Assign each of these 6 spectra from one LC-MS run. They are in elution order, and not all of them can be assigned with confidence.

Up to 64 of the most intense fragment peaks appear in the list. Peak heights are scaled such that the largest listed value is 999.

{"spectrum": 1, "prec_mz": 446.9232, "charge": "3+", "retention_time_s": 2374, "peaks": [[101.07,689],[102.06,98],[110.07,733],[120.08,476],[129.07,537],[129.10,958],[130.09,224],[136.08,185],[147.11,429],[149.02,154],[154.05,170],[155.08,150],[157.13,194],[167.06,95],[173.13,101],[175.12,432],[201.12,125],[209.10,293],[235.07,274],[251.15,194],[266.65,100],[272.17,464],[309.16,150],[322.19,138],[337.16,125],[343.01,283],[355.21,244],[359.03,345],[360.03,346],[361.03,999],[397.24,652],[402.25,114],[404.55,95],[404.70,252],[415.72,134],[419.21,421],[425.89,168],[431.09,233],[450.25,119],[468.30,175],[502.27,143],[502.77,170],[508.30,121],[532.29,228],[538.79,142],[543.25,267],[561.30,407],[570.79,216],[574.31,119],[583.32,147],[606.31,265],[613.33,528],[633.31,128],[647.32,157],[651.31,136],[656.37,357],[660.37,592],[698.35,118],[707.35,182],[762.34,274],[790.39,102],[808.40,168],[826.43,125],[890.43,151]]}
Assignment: none found
Several fragments fit a peptide of similar m/z: GAAHLKDDIM[Oxidation]PR [z=3] - b2 129.07, y1 175.12, y2 272.17, b4 337.16, y3 419.21, b5 450.25, y4 532.29, y5 647.32, y6 762.34, b8 808.40

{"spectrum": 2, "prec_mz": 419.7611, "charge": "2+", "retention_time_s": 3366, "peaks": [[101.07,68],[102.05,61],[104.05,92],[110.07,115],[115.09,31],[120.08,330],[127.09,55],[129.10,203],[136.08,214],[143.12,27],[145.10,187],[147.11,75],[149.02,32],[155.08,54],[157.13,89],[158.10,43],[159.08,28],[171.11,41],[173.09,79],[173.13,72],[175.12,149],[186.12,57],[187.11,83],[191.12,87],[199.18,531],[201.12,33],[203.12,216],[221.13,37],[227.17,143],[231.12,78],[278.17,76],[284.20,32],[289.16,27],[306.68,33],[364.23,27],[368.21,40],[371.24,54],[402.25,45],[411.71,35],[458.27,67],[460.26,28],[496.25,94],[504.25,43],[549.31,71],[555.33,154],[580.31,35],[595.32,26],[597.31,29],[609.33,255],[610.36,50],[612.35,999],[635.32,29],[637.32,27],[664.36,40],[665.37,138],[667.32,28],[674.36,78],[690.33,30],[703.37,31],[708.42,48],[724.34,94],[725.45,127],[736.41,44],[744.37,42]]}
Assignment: LLGPSPVR
Confidence: fair
Assignments:
- y1, 175.12
- a2, 199.18
- y4-17^2, 221.13
- b2, 227.17
- y5^2, 278.17
- b3, 284.20
- y6^2, 306.68
- y3, 371.24
- y4, 458.27
- y5, 555.33
- y6-17, 595.32
- y6, 612.35

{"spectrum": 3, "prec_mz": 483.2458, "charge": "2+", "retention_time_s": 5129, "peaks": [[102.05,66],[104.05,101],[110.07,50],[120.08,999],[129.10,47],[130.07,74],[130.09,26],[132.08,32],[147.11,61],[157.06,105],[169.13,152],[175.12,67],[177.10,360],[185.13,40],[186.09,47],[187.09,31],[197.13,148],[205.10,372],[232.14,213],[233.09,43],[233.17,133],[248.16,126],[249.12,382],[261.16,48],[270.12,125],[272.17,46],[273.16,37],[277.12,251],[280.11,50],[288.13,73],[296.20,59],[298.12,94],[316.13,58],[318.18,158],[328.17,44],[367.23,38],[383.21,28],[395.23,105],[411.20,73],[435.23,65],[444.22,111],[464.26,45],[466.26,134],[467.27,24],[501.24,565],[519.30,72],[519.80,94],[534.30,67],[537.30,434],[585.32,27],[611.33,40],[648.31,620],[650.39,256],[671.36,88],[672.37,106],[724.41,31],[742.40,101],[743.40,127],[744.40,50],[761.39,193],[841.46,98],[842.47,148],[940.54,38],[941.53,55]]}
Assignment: GFLFGPDGR
Confidence: good
Precursor mass error: +0.4 ppm
Assignments:
- Imm-F, 120.08
- y1, 175.12
- a2, 177.10
- b2-18, 187.09
- b2, 205.10
- y2, 232.14
- internal-FL-28, 233.17
- internal-FL, 261.16
- b3, 318.18
- y4, 444.22
- y5, 501.24
- y6, 648.31
- y7, 761.39
Apparently also in the isolation window: FEMPVVAHVYPR [z=3] - y2 272.17, b2 277.12, y3 435.23, y4 534.30, y5 671.36, y6 742.40, y7 841.46

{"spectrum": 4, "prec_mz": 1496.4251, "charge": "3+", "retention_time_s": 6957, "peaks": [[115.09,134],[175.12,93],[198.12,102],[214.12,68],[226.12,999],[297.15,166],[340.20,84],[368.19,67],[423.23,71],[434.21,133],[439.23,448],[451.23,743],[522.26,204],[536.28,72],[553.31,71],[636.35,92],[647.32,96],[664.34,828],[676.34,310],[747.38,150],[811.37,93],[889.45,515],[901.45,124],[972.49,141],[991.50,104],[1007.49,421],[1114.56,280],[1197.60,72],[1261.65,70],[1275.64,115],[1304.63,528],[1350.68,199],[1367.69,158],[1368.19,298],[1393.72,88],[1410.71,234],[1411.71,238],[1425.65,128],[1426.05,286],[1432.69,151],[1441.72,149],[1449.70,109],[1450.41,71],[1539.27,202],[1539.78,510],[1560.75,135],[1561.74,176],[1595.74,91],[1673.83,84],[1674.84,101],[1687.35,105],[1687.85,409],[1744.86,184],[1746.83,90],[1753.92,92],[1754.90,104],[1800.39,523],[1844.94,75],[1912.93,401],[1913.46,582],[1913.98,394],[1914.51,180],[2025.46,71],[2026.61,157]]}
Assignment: unassigned

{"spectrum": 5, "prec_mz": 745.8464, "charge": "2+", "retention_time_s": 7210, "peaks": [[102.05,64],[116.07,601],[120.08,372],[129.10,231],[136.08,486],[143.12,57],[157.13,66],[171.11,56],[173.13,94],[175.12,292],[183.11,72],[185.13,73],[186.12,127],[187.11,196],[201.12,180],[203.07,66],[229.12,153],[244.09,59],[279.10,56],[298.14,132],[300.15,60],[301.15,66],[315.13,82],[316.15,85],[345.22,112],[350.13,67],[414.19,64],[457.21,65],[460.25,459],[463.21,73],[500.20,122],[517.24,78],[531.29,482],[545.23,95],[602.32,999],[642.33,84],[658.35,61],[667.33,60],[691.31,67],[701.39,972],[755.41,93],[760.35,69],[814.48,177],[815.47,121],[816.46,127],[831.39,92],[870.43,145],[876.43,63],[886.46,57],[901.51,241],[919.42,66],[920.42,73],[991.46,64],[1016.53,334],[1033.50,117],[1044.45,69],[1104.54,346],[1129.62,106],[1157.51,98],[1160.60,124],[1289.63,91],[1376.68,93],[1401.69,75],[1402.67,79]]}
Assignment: AGDAVMPESADIFAP
Confidence: good
Precursor mass error: +1.6 ppm
Assignments:
- Imm-E, 102.05
- y1, 116.07
- Imm-F, 120.08
- y2, 187.11
- b3, 244.09
- b4, 315.13
- a6, 517.24
- b6, 545.23
- y8-18, 831.39
- b11, 1044.45
- b12, 1157.51
Apparently also in the isolation window: IDGKPMIDYALDSLVAAGVER [z=3] - y1 175.12, b2 229.12, y4 460.25, y5 531.29, y6 602.32, b6 642.33, y7 701.39, b7 755.41, b8 870.43, y9 901.51, y10 1016.53, b9 1033.50, b10 1104.54, y11 1129.62

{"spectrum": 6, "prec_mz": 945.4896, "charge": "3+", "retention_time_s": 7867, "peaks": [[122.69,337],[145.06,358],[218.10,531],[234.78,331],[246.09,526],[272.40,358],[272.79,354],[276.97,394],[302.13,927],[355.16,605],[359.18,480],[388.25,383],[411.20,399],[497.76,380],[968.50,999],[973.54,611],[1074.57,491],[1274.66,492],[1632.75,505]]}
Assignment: unknown

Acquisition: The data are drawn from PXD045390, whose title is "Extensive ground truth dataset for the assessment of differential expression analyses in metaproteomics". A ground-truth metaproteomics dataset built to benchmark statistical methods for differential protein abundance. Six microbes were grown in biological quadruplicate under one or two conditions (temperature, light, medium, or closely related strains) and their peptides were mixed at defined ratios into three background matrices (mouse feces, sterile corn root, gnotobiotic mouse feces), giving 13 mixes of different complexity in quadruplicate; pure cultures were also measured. Digestion enzyme: trypsin. Which instrument and fragmentation? Orbitrap Exploris 480 and HCD.